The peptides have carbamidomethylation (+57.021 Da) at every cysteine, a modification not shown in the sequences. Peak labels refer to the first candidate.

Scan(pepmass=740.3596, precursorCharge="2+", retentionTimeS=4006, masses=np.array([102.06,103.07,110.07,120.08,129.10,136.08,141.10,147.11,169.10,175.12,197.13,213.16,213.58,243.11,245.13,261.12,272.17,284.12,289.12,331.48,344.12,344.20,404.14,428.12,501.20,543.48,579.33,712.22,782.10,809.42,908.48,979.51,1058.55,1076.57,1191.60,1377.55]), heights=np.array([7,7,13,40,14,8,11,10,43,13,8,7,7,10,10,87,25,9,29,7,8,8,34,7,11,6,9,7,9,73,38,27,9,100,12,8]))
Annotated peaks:
mz,ion
175.12,y(1) +R
579.33,y(4) +YIQ
809.42,y(6) +TE
908.48,y(7) +V
979.51,y(8) +A
1076.57,y(9) +P
1191.60,y(10) +D
289.12,b(2) +(+26)-DF
404.14,b(3) +D
501.20,b(4) +P
1058.55,y(9)-H2O
261.12,a(2)
141.10,internal PA-CO
169.10,internal PA
284.12,internal DPA
102.06,imm E
120.08,imm F
136.08,imm Y
First choice: (+26)-DFDPAVTEYIQR
Match probability: 80%

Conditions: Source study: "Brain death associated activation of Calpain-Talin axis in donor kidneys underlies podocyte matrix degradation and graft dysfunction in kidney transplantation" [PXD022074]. The sample was taken from Homo sapiens. Sample details: run type: fraction series; material: kidney cortex biopsy, pooled; fraction: gel slice 16. Digestion of the proteins employed trypsin. Acquired on Q Exactive HF.